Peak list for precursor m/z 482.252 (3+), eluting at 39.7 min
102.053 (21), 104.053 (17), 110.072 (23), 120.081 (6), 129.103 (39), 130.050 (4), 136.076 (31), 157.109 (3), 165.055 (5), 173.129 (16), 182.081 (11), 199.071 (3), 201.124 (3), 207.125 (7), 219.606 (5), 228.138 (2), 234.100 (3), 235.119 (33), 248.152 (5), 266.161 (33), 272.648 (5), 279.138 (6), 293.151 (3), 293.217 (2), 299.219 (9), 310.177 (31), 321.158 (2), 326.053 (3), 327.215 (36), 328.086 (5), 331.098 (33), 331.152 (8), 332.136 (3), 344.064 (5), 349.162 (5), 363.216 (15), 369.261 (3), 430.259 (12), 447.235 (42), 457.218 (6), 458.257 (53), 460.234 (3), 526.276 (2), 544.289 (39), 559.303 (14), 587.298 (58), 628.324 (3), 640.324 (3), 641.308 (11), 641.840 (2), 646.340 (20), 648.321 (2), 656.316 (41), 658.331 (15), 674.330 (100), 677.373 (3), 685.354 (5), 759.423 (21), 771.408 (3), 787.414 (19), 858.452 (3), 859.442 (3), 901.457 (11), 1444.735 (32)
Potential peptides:
1) RAVMESINPHKY [almost certain]
Mods: none
Monoisotopic mass: 1443.7293 Da
Intensity explained: 80%
Bonds covered: 9 of 11
Observed mass: 1443.734 Da
Stretches of unproven order: R1-V3
Peak labels: 104.053 imm. M | 110.072 imm. H | 136.076 imm. Y | 173.129 int(SI-28) | 182.081 y1 | 201.124 int(SI) | 207.125 int(PH-28) | 235.119 int(PH) | 266.161 int(HK) | 272.648 y4(2+) | 293.151 y2-17 | 299.219 a3 | 310.177 y2 | 321.158 y5-17(2+) | 327.215 b3 | 349.162 int(NPH) | 363.216 int(PHK) | 430.259 a4 | 447.235 y3 | 458.257 b4 | 526.276 y4-18 | 544.289 y4 | 559.303 a5 | 587.298 b5 | 641.308 y5-17 | 646.340 a6 | 656.316 b6-18 | 658.331 y5 | 674.330 b6 | 759.423 a7 | 787.414 b7 | 858.452 y7 | 901.457 b8 | 1444.735 precursor

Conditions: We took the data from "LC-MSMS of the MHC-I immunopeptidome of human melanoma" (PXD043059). The sample originates from Homo sapiens. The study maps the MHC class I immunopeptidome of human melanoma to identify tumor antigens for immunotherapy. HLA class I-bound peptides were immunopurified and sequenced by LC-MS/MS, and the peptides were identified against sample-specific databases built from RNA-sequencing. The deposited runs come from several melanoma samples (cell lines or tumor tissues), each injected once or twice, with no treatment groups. Recorded for this sample: extract: MHC class I immunoprecipitated peptides. Measurement was carried out with no protease digestion. The instrument was orbitrap.